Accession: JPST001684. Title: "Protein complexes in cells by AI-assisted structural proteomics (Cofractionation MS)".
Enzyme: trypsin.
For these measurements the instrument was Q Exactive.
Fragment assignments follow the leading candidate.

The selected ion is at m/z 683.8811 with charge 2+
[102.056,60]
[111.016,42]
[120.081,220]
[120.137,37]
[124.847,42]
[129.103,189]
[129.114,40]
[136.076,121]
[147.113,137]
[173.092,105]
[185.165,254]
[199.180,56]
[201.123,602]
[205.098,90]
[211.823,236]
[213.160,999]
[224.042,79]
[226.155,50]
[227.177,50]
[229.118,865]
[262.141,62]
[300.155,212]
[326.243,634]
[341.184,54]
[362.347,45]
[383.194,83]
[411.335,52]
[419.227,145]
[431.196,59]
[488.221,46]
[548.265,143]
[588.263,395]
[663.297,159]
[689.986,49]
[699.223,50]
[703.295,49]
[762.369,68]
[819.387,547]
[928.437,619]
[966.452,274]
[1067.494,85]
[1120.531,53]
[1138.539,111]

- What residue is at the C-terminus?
  K, lysine.

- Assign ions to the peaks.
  {"b2": 213.160, "b3": 326.243, "y8": 928.437, "y5": 588.263, "a2": 185.165, "y1-H2O": 129.103, "y1": 147.113, "y2": 262.141, "int PKD": 341.184, "y6": 703.295}

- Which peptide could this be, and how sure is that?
  VLLIPKDPNDDK (prob. 99%)

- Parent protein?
  Peptide chain release factor 1 (prfA, P45872), residues 97 to 108.

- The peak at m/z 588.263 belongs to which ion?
  The annotation at m/z 588.263 is y5, which stands for the last 5 residues (PNDDK), charge 1+.

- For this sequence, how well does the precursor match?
  The mass error is -2.0 ppm, as the calculated m/z is 683.8825.

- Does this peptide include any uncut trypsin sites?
  Cleavage did not occur after K6; the total is 1.